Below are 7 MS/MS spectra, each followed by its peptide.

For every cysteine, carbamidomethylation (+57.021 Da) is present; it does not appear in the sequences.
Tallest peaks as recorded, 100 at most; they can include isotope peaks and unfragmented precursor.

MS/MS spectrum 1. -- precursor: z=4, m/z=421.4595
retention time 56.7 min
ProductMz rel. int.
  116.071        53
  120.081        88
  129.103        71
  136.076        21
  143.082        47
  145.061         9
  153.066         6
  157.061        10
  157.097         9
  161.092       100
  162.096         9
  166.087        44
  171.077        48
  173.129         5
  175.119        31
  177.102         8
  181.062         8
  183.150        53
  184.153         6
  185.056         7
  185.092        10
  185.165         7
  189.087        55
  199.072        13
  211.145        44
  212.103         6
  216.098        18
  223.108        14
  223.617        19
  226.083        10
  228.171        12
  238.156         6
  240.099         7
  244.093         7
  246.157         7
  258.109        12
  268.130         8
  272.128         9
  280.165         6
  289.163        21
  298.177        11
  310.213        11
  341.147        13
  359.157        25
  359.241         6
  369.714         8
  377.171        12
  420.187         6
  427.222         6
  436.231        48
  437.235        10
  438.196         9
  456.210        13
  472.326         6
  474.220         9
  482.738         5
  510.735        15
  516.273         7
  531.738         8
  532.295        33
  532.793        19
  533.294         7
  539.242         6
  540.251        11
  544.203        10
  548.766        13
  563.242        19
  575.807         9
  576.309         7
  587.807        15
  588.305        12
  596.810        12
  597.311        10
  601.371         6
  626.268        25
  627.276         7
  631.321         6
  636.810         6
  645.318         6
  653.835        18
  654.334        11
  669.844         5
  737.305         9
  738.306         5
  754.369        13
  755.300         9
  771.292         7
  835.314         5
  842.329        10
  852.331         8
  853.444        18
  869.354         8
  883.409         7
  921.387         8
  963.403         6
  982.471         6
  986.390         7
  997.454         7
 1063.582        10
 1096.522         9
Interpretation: TSTSPIVKSFNRGEC (99%)
Interpreted peaks:
161.092	a2
120.081	Imm-F
189.087	b2
171.077	b2-H2O
359.157	b4-H2O
653.835	y11 2+
456.210	b5-H2O
548.766	y9 2+
377.171	b4
298.177	int. SPI
540.251	y9-NH3 2+
654.334	y11 2+ isotope
310.213	int. PIV
272.128	b3-H2O
474.220	b5
1096.522	y9
162.096	a2 isotope
852.331	y7-NH3
869.354	y7
997.454	y8
516.273	b10-NH3 2+
645.318	y11-NH3 2+
280.165	int. SPI-H2O

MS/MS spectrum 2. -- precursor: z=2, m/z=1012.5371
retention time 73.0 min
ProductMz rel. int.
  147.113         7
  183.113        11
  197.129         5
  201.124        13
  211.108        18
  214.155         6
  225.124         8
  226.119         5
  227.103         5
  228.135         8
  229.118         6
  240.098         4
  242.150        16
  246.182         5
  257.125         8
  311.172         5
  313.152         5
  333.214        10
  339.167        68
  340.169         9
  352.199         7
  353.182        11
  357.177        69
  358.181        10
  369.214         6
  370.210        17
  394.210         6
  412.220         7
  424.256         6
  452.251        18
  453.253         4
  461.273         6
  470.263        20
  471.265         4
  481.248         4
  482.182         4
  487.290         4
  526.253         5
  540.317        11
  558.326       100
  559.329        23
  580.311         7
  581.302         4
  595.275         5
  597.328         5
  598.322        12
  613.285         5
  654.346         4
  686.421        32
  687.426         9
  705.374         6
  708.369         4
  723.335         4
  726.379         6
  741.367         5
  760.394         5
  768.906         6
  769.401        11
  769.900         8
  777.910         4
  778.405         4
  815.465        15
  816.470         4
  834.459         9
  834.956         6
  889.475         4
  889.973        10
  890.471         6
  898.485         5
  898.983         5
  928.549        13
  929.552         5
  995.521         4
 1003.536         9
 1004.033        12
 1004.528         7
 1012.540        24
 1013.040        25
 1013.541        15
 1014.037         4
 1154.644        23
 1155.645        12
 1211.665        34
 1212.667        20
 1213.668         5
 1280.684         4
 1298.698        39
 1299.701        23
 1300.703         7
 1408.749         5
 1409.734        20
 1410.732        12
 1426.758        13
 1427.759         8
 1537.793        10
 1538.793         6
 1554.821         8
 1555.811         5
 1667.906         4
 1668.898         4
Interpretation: EVQLQQSGPELEKPGASVK (99%)
Interpreted peaks:
558.326	y6
357.177	b3
339.167	b3-H2O
1298.698	y13
1211.665	y12
686.421	y7
1013.040	parent 2+ isotope
1012.540	parent 2+
1154.644	y11
559.329	y6 isotope
1299.701	y13 isotope
1409.734	y14-NH3
1212.667	y12 isotope
470.263	b4
211.108	b2-H2O
452.251	b4-H2O
370.210	int. QLQ
242.150	int. QL
1013.541	parent 2+ 2nd isotope
815.465	y8
1426.758	y14
201.124	a2
928.549	y9
1155.645	y11 isotope
1410.732	y14-NH3 isotope
598.322	b5
1004.033	parent-NH3 2+
769.401	y15-NH3 2+
540.317	y6-H2O
333.214	y3
1537.793	y15-NH3
889.973	y17-NH3 2+
358.181	b3 isotope
687.426	y7 isotope
834.459	y16 2+
340.169	b3-H2O isotope
1003.536	parent-H2O 2+
228.135	int. VQ
1427.759	y14 isotope
769.900	y15-NH3 2+ isotope
257.125	int. QQ
1554.821	y15
147.113	y1
1300.703	y13 2nd isotope
412.220	int. EKPG
1004.528	parent-NH3 2+ isotope
580.311	b5-H2O
1538.793	y15-NH3 isotope
890.471	y17-NH3 2+ isotope
834.956	y16 2+ isotope
726.379	b6
229.118	b2
214.155	int. QL-CO
768.906	y15-H2O 2+
461.273	y5
705.374	y14-NH3 2+
898.485	y17 2+
1213.668	y12 2nd isotope
1555.811	y15 isotope
1408.749	y14-H2O
597.328	y12-H2O 2+
226.119	int. PGA
246.182	y2
227.103	int. PE
929.552	y9 isotope
313.152	int. PGAS
898.983	y17 2+ isotope
816.470	y8 isotope
778.405	y15 2+ isotope
471.265	b4 isotope
708.369	b6-H2O
889.475	y17-H2O 2+
1667.906	y16
1014.037	parent 2+ 3rd isotope
1668.898	y16 isotope
1280.684	y13-H2O
453.253	b4-H2O isotope
777.910	y15 2+

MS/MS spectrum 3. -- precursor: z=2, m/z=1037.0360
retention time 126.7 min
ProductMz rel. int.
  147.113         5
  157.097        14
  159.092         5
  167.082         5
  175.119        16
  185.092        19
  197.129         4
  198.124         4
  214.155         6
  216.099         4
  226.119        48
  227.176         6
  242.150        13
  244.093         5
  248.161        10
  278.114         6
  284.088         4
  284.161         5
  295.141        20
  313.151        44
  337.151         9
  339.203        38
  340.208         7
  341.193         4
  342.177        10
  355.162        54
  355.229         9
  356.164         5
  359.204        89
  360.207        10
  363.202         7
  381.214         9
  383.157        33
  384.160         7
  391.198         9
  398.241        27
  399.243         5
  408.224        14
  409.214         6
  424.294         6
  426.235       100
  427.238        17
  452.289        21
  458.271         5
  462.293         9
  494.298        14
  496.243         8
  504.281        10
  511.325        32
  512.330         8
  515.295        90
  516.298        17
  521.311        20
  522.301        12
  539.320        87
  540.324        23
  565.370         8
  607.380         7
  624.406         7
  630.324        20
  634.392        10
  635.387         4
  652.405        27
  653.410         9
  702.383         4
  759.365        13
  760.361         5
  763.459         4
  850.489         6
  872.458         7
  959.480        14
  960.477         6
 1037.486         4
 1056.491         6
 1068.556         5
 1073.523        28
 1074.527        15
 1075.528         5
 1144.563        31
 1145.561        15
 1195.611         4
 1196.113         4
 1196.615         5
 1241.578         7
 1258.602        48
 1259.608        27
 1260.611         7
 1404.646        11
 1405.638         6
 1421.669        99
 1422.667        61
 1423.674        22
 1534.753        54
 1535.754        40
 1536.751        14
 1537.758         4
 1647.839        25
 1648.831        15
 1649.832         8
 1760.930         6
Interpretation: SPQLLIYNANSLEDGVPSR (99%)
Interpreted peaks:
426.235	b4
1421.669	y13
515.295	y5
359.204	y3
539.320	b5
1422.667	y13 isotope
1534.753	y14
226.119	int. PQ
1258.602	y12
313.151	b3
1535.754	y14 isotope
339.203	int. PQL
511.325	a5
1144.563	y11
1073.523	y10
1259.608	y12 isotope
652.405	b6
398.241	a4
1647.839	y15
540.324	b5 isotope
1423.674	y13 2nd isotope
452.289	int. PQLL
521.311	b5-H2O
295.141	b3-H2O
630.324	y6
185.092	b2
516.298	y5 isotope
427.238	b4 isotope
175.119	y1
1648.831	y15 isotope
1145.561	y11 isotope
1074.527	y10 isotope
408.224	b4-H2O
959.480	y9
1536.751	y14 2nd isotope
157.097	a2
759.365	y7
242.150	int. QL
1404.646	y13-NH3
634.392	b6-H2O
360.207	y3 isotope
342.177	y3-NH3
504.281	int. LIYN
653.410	b6 isotope
391.198	int. IYN
1649.832	y15 2nd isotope
512.330	a5 isotope
565.370	int. PQLLI
624.406	a6
340.208	int. PQL isotope
1260.611	y12 2nd isotope
1241.578	y12-NH3
1760.930	y16
278.114	int. YN
227.176	int. LL
1056.491	y10-NH3
960.477	y9 isotope
1405.638	y13-NH3 isotope
214.155	int. QL-CO
284.161	int. VPS
167.082	b2-H2O
1075.528	y10 2nd isotope
399.243	a4 isotope
458.271	y4
198.124	int. PQ-CO
341.193	y3-H2O
1537.758	y14 3rd isotope
197.129	int. VP

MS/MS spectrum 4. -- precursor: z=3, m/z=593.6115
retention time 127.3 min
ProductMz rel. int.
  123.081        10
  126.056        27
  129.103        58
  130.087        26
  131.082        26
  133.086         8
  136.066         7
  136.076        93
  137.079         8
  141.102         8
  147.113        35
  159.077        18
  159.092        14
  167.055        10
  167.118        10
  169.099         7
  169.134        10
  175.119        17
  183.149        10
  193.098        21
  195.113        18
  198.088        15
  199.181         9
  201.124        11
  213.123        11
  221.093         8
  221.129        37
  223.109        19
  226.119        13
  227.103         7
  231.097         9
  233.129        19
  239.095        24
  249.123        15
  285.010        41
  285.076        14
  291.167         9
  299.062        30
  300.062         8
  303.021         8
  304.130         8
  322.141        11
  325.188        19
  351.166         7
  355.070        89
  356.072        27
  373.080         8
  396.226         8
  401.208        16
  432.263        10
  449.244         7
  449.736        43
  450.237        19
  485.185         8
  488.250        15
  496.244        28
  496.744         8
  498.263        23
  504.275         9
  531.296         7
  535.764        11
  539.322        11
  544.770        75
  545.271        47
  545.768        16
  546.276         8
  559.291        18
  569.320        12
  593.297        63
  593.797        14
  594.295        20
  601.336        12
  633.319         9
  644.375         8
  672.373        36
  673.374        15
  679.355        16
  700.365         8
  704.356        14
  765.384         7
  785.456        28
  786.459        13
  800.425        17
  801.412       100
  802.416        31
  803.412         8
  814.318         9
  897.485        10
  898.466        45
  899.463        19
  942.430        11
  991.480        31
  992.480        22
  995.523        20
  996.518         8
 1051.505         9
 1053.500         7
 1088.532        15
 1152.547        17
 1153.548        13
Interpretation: ASGYTFTSYTMHWVK (99%)
Interpreted peaks:
801.412	y6
136.076	Imm-Y
129.103	y1-H2O
147.113	y1
802.416	y6 isotope
131.082	a2
130.087	y1-NH3
159.077	b2
1152.547	y9
401.208	y6 2+
198.088	b3-H2O
159.092	Imm-W
1153.548	y9 isotope
569.320	y4
322.141	int. GYT
432.263	y3
1051.505	y8
304.130	int. GYT-H2O
137.079	Imm-Y isotope
700.365	y5

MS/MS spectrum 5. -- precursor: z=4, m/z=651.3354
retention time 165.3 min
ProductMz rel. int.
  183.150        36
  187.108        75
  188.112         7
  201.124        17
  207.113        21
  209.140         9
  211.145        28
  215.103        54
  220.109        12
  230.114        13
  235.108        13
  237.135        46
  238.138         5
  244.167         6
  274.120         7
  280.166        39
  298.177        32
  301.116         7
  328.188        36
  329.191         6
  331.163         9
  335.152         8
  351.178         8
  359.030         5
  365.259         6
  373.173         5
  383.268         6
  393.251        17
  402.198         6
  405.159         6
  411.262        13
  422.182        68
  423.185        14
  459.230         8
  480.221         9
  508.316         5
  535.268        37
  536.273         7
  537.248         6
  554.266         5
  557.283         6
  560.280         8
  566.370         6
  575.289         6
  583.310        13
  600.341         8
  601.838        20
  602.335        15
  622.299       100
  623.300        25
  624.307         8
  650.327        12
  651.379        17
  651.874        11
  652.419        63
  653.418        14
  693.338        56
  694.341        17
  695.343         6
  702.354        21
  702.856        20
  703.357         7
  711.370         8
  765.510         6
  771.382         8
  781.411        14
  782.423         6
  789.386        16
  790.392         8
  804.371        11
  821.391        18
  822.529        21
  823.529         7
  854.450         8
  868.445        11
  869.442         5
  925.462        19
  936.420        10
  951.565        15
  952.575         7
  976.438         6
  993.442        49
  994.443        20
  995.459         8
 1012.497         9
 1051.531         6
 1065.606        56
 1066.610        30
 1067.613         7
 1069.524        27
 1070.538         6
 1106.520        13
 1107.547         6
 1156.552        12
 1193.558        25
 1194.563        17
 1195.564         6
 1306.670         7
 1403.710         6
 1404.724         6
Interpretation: DILMTQTPLSLPVSLGDQASISCR (90%)
Interpreted peaks:
622.299	y5
422.182	y3
693.338	y6
993.442	y9
280.166	int. PLS-H2O
535.268	y4
298.177	int. PLS
1193.558	y11
623.300	y5 isotope
702.354	b6
994.443	y9 isotope
821.391	y7
1194.563	y11 isotope
694.341	y6 isotope
201.124	a2
423.185	y3 isotope
1106.520	y10
411.262	int. PLSL
804.371	y7-NH3
936.420	y8
331.163	int. TQT
335.152	y2
624.307	y5 2nd isotope
536.273	y4 isotope
301.116	int. GDQ
703.357	b6 isotope
1195.564	y11 2nd isotope
695.343	y6 2nd isotope
402.198	y7-H2O 2+
405.159	y3-NH3
508.316	int. PLSLP
373.173	int. SLGD

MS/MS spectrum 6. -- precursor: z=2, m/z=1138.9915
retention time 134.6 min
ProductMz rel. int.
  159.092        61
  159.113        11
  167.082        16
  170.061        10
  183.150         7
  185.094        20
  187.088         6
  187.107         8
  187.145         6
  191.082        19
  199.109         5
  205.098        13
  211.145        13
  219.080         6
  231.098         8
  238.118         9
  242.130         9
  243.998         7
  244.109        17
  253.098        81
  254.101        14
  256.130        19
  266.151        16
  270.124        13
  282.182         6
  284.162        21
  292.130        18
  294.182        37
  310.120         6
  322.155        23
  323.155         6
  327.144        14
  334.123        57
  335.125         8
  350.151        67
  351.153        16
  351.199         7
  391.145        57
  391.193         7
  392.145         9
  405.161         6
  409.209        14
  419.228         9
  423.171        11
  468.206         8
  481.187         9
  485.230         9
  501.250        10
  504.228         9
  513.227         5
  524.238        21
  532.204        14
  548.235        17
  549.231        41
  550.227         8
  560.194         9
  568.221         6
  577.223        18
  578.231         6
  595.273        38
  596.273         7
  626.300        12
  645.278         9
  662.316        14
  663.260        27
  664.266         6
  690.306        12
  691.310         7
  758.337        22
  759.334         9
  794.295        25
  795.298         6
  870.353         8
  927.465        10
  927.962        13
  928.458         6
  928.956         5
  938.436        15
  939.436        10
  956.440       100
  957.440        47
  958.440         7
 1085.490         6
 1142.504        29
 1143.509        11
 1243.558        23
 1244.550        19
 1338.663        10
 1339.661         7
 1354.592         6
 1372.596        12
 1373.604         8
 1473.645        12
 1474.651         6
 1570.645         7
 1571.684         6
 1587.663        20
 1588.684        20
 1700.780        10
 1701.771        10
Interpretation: WM(+15.99)GWINTETGEPTYADDFK (99%)
Interpreted peaks:
956.440	y8
159.092	Imm-W
334.123	b2
391.145	b3
957.440	y8 isotope
549.231	a4
595.273	y5
294.182	y2
1142.504	y10
663.260	int. PTYADD
1243.558	y11
758.337	y6
524.238	y4
577.223	b4
548.235	int. PTYAD
938.436	y8-H2O
327.144	b3-CH4SO
409.209	y3
662.316	a5
270.124	b2-CH4SO
1473.645	y13
1372.596	y12
690.306	b5
1143.509	y10 isotope
939.436	y8-H2O isotope
1700.780	y15
1701.771	y15 isotope
392.145	b3 isotope
759.334	y6 isotope
504.228	int. M(+15.99)GWI
335.125	b2 isotope
1373.604	y12 isotope
1570.645	y14-NH3
391.193	y3-H2O
596.273	y5 isotope
691.310	b5 isotope
958.440	y8 2nd isotope
1085.490	y9
1474.651	y13 isotope
1354.592	y12-H2O
578.231	b4 isotope
664.266	int. PTYADD isotope
513.227	b4-CH4SO

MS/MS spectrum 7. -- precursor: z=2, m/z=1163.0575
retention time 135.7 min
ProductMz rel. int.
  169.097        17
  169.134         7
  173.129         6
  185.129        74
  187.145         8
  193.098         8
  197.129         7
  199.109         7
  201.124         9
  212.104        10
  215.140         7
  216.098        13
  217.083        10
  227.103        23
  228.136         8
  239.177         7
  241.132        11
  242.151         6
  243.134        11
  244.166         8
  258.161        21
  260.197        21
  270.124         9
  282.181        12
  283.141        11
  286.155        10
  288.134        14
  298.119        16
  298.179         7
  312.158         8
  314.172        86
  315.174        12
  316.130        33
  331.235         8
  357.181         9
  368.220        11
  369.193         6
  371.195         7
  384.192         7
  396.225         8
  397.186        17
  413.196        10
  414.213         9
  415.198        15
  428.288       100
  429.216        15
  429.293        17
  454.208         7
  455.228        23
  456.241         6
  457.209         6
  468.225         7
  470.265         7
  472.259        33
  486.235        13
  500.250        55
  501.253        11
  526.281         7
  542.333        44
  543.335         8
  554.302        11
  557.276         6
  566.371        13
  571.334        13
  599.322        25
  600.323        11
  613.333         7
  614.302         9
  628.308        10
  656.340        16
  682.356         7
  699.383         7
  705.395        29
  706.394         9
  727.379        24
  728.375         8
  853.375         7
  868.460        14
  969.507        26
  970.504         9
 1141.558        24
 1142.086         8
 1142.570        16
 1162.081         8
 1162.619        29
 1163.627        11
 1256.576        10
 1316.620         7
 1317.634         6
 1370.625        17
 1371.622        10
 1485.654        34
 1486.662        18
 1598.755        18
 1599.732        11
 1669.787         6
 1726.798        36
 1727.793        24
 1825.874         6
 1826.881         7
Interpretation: KNGDLQALDNPEYHSASSGPPK (90%)
Interpreted peaks:
1485.654	y14
727.379	b7
1598.755	y15
1486.662	y14 isotope
1370.625	y13
397.186	b4-H2O
656.340	b6
415.198	b4
554.302	y6-H2O
283.141	b3-NH3
1371.622	y13 isotope
1256.576	y12
244.166	y2
699.383	a7
1669.787	y16

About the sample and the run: Protease: trypsin. These are HCD spectra acquired on Q Exactive HF.